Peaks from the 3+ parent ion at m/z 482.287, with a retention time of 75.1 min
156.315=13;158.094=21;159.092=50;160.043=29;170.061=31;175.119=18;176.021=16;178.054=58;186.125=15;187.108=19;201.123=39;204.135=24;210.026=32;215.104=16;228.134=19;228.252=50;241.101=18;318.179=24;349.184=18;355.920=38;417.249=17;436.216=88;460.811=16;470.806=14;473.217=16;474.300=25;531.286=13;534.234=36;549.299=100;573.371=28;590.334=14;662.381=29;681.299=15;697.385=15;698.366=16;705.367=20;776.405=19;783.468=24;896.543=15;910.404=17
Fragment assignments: 158.094 = y1-NH3, 175.119 = y1, 186.125 = b1, 349.184 = y3, 436.216 = y4, 531.286 = y5-H2O, 549.299 = y5, 662.381 = y6, 783.468 = b7, 896.543 = b8
Assignment: [+57.0215]-KVQGISLILSSSR [possible, 60%]; else K[+57.0215]VQGISLILSSSR [unlikely, 20%]; else anything else [unlikely, 20%]
Same sequence; the site is what is uncertain.
Measured neutral mass: 1443.839 Da

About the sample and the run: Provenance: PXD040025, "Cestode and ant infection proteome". Sample species: Temnothorax nylanderi. Digestion enzyme: trypsin. The instrument in this experiment was Q Exactive HF; ions were fragmented by HCD.